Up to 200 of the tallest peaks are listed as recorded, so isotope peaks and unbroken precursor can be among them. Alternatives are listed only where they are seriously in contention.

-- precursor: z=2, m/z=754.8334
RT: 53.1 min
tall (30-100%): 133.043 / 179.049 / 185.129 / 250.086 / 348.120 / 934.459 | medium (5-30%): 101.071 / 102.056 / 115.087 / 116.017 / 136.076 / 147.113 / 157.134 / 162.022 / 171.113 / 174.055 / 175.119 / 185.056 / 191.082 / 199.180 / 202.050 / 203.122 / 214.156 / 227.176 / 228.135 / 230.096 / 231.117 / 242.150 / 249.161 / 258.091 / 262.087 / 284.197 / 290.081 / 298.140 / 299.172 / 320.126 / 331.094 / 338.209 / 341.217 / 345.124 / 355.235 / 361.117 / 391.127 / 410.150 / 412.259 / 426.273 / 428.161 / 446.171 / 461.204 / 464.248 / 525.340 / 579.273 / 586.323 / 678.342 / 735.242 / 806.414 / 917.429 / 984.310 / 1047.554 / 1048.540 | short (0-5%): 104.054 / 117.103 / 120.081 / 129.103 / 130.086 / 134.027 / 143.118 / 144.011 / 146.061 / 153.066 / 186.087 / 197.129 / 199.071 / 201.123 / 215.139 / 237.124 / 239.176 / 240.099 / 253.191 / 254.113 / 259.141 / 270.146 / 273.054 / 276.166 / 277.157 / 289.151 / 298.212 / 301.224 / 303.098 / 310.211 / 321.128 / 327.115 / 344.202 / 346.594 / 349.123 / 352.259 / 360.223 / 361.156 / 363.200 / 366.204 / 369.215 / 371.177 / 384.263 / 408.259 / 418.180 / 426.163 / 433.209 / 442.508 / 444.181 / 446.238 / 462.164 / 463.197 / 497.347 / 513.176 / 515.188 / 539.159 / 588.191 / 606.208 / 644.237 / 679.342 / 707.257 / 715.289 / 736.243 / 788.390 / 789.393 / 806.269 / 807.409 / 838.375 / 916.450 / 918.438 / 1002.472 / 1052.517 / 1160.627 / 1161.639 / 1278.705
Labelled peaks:
  179.049 y_1
  250.086 y_2
  539.159 y_4
  185.129 b_2
  284.197 b_3
  412.259 b_4
  525.340 b_5
  361.117 y_3-H2O
  157.134 a_2
  384.263 a_4
  497.347 a_5
  299.172 internal-AVQ
  327.115 internal-PC[Carbamidomethyl]S-H2O
  341.217 internal-VQL
  345.124 internal-PC[Carbamidomethyl]S
  371.177 internal-LPC[Carbamidomethyl]
  391.127 internal-TC[Carbamidomethyl]E
  446.171 internal-PC[Carbamidomethyl]ST
  462.164 internal-TC[Carbamidomethyl]EA
  735.242 internal-PC[Carbamidomethyl]STC[Carbamidomethyl]E
  101.071 Q immonium
  102.056 E immonium
  133.043 C(cam) immonium
  736.243 internal-PC[Carbamidomethyl]STC[Carbamidomethyl]E M+1
Match: IAVQLPC[Carbamidomethyl]STC[Carbamidomethyl]EAC[Carbamidomethyl]
Certainty: very strong
Other contenders: nothing close
Intensity explained: 32%
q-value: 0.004
Protein match: Ion-translocating oxidoreductase complex subunit B (rnfB, A0AA87NND4)
Protein positions: 268-280
Stretches of unproven order: I1-A2, P6-T9, C10-E11

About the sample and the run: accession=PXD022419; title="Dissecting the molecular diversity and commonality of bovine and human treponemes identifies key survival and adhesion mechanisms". Recorded for this sample: organism: Treponema sp. T19; material: cell pellet. The peptides come from proteins digested with trypsin. The measurements were made on Q Exactive.